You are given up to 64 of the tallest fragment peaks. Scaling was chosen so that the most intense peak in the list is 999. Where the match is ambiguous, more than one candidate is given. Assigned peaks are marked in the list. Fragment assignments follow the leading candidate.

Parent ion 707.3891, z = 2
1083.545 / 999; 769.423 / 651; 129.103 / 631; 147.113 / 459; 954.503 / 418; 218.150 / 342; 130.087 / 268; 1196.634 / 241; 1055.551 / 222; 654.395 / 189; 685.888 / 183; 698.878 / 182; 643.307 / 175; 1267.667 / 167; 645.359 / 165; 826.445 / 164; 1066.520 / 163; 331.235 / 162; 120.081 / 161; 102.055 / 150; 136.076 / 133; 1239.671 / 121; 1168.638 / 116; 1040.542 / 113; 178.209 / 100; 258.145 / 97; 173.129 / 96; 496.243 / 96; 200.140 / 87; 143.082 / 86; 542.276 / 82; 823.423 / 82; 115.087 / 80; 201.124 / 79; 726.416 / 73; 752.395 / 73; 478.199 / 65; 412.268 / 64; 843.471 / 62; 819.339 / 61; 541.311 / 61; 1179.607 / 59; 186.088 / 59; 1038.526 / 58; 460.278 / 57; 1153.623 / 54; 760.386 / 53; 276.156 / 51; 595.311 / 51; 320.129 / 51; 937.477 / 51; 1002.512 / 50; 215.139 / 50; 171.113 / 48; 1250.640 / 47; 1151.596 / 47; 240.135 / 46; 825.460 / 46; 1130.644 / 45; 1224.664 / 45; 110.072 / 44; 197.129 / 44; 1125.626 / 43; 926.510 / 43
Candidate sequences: none found
Observed mass: 1412.764 Da

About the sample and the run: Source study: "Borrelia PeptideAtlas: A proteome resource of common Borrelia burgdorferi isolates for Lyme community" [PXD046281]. Source species: Borreliella burgdorferi. The sample: run type: fraction series; strain: B31-5A4; extract: total proteome, high pH reversed-phase fractionation; fraction: fraction 11.